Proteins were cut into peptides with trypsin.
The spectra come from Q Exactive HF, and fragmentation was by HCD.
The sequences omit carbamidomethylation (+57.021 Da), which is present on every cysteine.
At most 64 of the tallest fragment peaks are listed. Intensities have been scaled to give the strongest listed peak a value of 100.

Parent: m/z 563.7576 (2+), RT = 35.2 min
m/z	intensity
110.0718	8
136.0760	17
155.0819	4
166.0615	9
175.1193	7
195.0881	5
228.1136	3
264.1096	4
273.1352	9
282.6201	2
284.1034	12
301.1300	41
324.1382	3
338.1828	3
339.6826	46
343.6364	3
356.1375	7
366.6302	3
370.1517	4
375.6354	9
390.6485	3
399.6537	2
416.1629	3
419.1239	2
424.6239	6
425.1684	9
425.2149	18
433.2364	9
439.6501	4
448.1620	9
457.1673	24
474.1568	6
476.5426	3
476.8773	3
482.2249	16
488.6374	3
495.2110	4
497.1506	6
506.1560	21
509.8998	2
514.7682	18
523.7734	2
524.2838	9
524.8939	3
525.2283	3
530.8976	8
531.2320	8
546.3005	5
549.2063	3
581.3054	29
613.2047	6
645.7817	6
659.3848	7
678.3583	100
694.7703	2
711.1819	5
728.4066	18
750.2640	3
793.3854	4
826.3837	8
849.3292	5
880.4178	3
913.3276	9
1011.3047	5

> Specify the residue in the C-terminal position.
Residue: arginine (R).

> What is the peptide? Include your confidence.
YHS(+79.97)LGNISR
P(correct): 0.99
Runners-up: -

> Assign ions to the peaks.
110.0718 Imm-H; 136.0760 Imm-Y; 175.1193 y1; 273.1352 a2; 301.1300 b2; 370.1517 b3-H3PO4; 433.2364 y8-H3PO4^2+; 482.2249 y8^2+; 514.7682 prec-H3PO4^2+; 546.3005 y5; 659.3848 y6; 728.4066 y7-H3PO4; 826.3837 y7

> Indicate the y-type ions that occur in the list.
y1, y5, y6, y7 and y8.